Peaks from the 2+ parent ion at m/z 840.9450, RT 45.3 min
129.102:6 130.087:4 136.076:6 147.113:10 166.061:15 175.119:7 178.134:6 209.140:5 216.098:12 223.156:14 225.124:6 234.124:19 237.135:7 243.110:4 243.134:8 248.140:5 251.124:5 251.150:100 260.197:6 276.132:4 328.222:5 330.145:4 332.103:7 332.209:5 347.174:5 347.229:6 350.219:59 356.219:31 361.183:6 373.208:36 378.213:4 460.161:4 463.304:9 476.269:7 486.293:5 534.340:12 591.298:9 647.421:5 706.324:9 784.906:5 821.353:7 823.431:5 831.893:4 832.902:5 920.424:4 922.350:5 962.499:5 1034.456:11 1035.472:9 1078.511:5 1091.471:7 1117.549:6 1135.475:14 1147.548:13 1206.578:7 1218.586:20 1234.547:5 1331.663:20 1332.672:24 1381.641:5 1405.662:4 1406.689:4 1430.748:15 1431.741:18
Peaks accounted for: 147.113 = y1 +K; 260.197 = y2 +I; 347.229 = y3 +S; 476.269 = y4 +E; 591.298 = y5 +D; 706.324 = y6 +D; 821.353 = y7 +D; 920.424 = y8 +V; 1034.456 = y9 +N; 1147.548 = y10 +L; 1218.586 = y11 +A; 1331.663 = y12 +I; 1430.748 = y13 +V; 251.150 = b2 +LH; 350.219 = b3 +V; 463.304 = b4 +I; 534.340 = b5 +A; 647.421 = b6 +L; 129.102 = y1-H2O; 130.087 = y1-NH3; 332.209 = b3-H2O; 223.156 = a2; 209.140 = internal-HV-CO; 237.135 = internal-HV; 1332.672 = y12 13C; 1431.741 = y13 13C
What it could be: {"LHVIALNVDDDESIK": "very strong"}
Chemical formula: C73H121N19O26; Precursor error: +1.4 ppm; Matched intensity: 57%; Bond coverage: 13 of 14; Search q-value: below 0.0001; Measured neutral mass: 1679.875 Da; Order not shown by the fragments: L1-H2

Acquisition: Proteins were subjected to digestion with trypsin. Precursor fragmentation: HCD.